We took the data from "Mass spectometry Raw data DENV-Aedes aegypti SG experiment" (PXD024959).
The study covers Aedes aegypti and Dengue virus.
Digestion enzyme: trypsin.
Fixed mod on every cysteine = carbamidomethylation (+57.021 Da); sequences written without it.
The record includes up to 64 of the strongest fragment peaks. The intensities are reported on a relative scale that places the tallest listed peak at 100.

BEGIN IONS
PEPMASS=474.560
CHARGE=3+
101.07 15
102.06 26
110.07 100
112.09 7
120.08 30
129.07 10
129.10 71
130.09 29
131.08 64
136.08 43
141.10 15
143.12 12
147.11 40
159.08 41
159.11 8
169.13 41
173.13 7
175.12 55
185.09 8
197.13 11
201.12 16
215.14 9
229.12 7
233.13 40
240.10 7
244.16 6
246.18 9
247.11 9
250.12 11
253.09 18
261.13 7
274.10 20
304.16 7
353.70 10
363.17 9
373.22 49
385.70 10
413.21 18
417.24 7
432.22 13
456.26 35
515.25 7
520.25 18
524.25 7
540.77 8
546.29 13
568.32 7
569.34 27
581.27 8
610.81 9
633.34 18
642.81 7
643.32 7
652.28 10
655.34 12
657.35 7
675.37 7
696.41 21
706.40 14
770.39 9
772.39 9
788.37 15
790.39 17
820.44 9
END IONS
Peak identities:
m/z 175.12: y1
m/z 373.22: y3
m/z 520.25: y4
m/z 633.34: y5
m/z 770.39: y6
m/z 385.70: y6++
m/z 524.25: y8++
m/z 581.27: y9++
m/z 261.13: b2
m/z 652.28: b5
m/z 456.26: y4-CH4SO
m/z 569.34: y5-CH4SO
m/z 706.40: y6-CH4SO
m/z 353.70: y6-CH4SO++
m/z 820.44: y7-CH4SO
m/z 515.25: y8-H2O++
m/z 197.13: b2-CH4SO
m/z 233.13: a2
m/z 110.07: imm(H)
m/z 112.09: imm(R-NH3)
m/z 136.08: imm(Y)
Possible peptides:
#1 M(ox)LNYNHLM(ox)PTR (0.99)
Elemental formula: C60H96N18O18S2; Matched intensity: 41%; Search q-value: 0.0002; Protein: 60S ribosomal protein L27 (5575037, A0A903UPI9); Location: 74-84; Measured neutral mass: 1420.658 Da; Order not fixed by the main ion series: M1-L2, Y4-N5, P9-T10